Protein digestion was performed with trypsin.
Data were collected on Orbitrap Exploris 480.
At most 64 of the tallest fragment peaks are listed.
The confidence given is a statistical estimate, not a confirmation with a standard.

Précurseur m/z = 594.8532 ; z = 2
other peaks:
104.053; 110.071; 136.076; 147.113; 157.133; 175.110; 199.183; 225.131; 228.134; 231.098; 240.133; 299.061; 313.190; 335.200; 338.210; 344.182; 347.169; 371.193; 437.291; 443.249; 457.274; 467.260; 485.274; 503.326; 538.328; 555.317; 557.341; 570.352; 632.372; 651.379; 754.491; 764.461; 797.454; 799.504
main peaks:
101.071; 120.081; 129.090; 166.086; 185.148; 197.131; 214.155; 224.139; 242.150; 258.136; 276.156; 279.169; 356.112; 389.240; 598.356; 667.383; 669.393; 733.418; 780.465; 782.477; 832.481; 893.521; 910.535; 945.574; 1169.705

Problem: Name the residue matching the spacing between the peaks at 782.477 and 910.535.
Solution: The residue mass of glutamine (Q) is 128.059, which matches the gap of 128.058.

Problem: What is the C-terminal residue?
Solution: F, that is, phenylalanine.

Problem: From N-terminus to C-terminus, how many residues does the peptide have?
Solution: 10 residues in total.

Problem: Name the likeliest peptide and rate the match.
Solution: KVQEIALQIF 0.99

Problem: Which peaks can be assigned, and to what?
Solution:
101.07: immonium Q
120.08: immonium F
166.09: y1
279.17: y2
335.20: b6 2+
371.19: internal-QEI
457.27: a4
467.26: b4-H2O
485.27: b4
598.36: b5
651.38: b6-H2O
669.39: b6
764.46: b7-H2O
782.48: b7
910.54: b8

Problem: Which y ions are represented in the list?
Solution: y1 and y2.

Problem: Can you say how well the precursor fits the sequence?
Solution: Against the calculated m/z of 594.8530, the error is +0.4 ppm.